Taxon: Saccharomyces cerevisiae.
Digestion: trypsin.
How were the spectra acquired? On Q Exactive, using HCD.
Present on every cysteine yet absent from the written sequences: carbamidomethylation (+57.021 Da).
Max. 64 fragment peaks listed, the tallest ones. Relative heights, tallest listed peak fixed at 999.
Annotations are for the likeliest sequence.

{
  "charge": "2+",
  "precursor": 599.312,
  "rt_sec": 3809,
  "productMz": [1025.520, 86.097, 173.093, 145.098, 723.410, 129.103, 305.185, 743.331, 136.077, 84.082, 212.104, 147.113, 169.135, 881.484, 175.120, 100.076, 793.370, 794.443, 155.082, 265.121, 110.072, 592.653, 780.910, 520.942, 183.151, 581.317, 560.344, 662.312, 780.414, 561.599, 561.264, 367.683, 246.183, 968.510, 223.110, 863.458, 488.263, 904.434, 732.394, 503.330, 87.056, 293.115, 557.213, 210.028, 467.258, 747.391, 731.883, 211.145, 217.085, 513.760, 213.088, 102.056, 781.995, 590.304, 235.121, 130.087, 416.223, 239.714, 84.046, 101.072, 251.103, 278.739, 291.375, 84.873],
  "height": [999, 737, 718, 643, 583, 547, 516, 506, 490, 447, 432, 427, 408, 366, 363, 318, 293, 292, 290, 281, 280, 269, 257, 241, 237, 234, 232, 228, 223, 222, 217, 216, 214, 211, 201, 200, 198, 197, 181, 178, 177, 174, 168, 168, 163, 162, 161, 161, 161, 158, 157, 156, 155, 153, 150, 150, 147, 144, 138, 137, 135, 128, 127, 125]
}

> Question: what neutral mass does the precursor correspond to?
(m/z − 1.00728) × 2 = 1196.609 Da.

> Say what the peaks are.
147.11: y1 +K | 246.18: y2 +V | 560.34: y5 +TNV | 723.41: y6 +Y | 794.44: y7 +A | 881.48: y8 +S | 968.51: y9 +S | 1025.52: y10 +G | 173.09: b2 +AT | 129.10: y1-H2O | 130.09: y1-NH3 | 863.46: y8-H2O | 155.08: b2-H2O | 212.10: b3-H2O | 145.10: a2 | 590.30: precursor-H2O++ | 84.08: imm K-NH3 | 87.06: imm N | 136.08: imm Y

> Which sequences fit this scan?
{"ATGSSAYTNVVK": 0.99}

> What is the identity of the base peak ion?
Identity of m/z 1025.520: y10 - the last 10 residues (GSSAYTNVVK), charge 1+.

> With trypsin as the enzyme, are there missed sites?
Zero.

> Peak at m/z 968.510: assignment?
That peak, m/z 968.510, is y9: the last 9 residues (SSAYTNVVK), charge 1+.